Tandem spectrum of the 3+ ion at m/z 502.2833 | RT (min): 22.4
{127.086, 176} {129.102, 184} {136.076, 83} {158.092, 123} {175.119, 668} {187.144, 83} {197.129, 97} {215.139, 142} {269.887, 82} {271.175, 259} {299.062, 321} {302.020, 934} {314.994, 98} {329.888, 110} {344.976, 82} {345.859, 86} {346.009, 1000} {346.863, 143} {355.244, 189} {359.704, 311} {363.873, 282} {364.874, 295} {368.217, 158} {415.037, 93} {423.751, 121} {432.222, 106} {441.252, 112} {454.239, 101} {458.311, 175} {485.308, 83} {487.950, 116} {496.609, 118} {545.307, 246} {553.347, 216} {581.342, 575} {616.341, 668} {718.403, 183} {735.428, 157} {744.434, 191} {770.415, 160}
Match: RVVPEHK(+43.01)ALQER
Certainty: probable, 90%
Formula: C64H109N23O19 | Calculated mass: 1503.8270 Da | Precursor error: +0.7 ppm | Backbone bonds with an ion: 7 of 11 | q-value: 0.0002 | Protein: Dynein heavy chain, cytoplasmic (PTSG_05192, F2UAS2) | Position in protein: 426-437 | Taxon: Salpingoeca rosetta | Measured neutral mass: 1503.828 Da
Ion assignments: 175.12 -> y1+, 616.34 -> y5+, 581.34 -> b5+, 359.70 -> b6++, 545.31 -> y4+, 553.35 -> a5+, 355.24 -> b3+, 718.40 -> b6+, 770.42 -> y6-NH3+, 158.09 -> y1-NH3+, 496.61 -> prec-NH3+++, 432.22 -> y3+, 454.24 -> y7-NH3++

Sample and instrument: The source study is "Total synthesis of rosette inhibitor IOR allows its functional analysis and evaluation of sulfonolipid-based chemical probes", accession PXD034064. Photoaffinity probe (7.5 µM) labelling with UV crosslinking, then click chemistry to biotin-TAMRA. Streptavidin enrichment with on-bead trypsin/Lys-C digestion, or in-gel digestion. Nano-LC on a 50 cm C18 column, DDA on Q Exactive Plus/HF. The digestion used trypsin.